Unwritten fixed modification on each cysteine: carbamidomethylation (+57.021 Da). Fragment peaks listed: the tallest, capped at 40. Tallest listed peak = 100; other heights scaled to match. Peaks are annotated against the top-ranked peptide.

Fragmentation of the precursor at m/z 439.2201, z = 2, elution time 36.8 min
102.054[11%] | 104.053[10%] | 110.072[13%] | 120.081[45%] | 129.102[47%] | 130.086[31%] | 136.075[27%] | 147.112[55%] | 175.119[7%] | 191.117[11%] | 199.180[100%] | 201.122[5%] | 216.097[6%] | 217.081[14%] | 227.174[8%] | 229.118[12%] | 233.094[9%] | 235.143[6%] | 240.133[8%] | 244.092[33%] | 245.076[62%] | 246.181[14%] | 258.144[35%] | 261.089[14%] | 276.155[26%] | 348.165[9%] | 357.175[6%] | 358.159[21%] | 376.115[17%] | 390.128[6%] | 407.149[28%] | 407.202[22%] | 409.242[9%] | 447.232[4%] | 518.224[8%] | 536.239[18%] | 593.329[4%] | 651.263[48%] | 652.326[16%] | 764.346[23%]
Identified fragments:
imm. E	102.054
imm. M	104.053
y1-H2O	129.102
y1-NH3	130.086
y1	147.112
a2	199.180
internal LD-CO	201.122
internal DE-CO	217.081
b2	227.174
internal LD	229.118
internal EM-CO	233.094
internal DE	245.076
y2-H2O	258.144
internal EM	261.089
y2	276.155
internal LDE	358.159
internal DEM	376.115
y4-H2O	518.224
y4	536.239
y5	651.263
y6	764.346
Candidate: LLDEMEK
Confidence: 0.99
Also possible: none in contention
Modifications: none | Formula: C37H64N8O14S | Error: -0.7 ppm | Share of listed intensity explained: 68% | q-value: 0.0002 | Order taken from the database: E4-M5

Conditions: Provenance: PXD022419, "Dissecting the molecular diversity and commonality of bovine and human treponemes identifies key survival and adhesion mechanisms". Sample conditions: material: cell pellet. The proteins had been digested by trypsin. For these measurements the instrument was Q Exactive.